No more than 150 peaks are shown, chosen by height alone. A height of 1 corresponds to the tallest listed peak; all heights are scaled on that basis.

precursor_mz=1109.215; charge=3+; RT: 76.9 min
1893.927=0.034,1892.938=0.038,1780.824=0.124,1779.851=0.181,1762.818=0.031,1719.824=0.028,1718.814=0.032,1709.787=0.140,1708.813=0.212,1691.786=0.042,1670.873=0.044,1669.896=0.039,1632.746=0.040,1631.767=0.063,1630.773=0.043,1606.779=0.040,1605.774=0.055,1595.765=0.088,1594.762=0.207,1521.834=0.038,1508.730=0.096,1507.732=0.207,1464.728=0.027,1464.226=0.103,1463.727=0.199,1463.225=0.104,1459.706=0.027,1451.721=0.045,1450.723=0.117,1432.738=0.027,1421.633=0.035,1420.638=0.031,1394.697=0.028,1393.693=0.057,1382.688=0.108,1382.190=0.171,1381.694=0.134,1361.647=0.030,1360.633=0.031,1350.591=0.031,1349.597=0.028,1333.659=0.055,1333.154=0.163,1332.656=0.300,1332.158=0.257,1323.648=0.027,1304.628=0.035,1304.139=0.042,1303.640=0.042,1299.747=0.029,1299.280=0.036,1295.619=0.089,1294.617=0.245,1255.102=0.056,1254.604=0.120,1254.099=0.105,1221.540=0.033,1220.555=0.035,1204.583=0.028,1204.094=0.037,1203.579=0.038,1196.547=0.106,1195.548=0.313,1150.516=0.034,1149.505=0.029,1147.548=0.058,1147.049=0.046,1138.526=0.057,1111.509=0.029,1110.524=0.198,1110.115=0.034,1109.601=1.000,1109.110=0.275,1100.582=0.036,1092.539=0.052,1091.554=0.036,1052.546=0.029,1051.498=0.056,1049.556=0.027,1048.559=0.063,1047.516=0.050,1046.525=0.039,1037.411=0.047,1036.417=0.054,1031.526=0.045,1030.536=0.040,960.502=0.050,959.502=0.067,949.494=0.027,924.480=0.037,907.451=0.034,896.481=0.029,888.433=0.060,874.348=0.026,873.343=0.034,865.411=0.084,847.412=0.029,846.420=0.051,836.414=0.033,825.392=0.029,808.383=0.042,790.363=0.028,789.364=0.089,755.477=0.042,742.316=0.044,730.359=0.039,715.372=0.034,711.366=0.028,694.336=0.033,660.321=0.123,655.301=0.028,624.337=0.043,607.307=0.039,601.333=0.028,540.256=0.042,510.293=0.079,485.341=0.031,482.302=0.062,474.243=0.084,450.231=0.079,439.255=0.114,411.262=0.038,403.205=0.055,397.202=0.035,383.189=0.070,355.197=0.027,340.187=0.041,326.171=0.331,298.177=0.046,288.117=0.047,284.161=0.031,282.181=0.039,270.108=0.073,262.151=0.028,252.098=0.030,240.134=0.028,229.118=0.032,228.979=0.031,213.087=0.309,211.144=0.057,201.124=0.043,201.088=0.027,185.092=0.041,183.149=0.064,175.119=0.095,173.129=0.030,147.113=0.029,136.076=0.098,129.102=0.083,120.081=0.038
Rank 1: EASIYVGVTLAEYFRDQGYDVLTVADSTSR
Posterior probability: 90%
Modified residues: none | Chemical formula: C147H225N37O51 | Matched intensity: 29% | Cleavages seen: 16 of 29 | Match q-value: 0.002 | Observed mass: 3324.623 Da | Residues whose order the peaks leave open: E1-A2, E12-D20, T23-D26, S27-T28
Peak assignments: 1332.656: y24++ M+1, 1332.158: y24++, 1294.617: y23-H2O++, 1463.727: y26++ M+1, 1382.190: y25++ M+1, 1333.154: y24++ M+2, 1381.694: y25++, 1254.604: y22++ M+1, 1382.688: y25++ M+2, 1254.099: y22++, 1463.225: y26++, 1464.226: y26++ M+2, 136.076: imm Y, 175.119: y1, 450.231: y4, 270.108: b3-H2O, 383.189: b4-H2O, 1048.559: y10, 1147.548: y20++ M+1, 1138.526: y20-NH3++, 1255.102: y22++ M+2, 1333.659: y24++ M+3, 288.117: b3, 1147.049: y20++, 1031.526: y10-NH3, 1304.139: y23++ M+1, 1303.640: y23++, 1030.536: y10-H2O, 120.081: imm F, 1203.579: y21++, 836.414: y8, 1111.509: y19++, 262.151: y2, 1323.648: y24-NH3++, 949.494: y9, 1464.728: y26++ M+3, 1049.556: y10 M+1, 201.088: b2

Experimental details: Experimental condition: organism: Metallosphaera javensis; material: whole cells; treatment: none (host monoculture). The digesting enzyme was trypsin. Precursors were fragmented using HCD; instrument: Orbitrap Exploris 480.